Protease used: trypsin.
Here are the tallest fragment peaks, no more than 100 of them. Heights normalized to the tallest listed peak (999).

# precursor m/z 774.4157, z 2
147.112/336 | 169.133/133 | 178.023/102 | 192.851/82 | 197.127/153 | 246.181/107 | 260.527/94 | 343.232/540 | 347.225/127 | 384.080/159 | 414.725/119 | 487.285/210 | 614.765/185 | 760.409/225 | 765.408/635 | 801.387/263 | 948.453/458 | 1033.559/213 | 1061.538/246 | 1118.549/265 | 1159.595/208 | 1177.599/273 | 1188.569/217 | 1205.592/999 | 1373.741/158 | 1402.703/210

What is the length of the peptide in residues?
Its length is 14 residues.

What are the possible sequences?
MREIAEAFLGSPVK [very strong, 99%]

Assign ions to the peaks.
[(147.112, "y1"), (169.133, "internal PV-28"), (197.127, "internal PV"), (246.181, "y2"), (343.232, "y3"), (487.285, "y5"), (765.408, "precursor-18^2"), (801.387, "b7"), (948.453, "b8"), (1061.538, "b9"), (1118.549, "b10"), (1177.599, "a11"), (1188.569, "b11-17"), (1205.592, "b11")]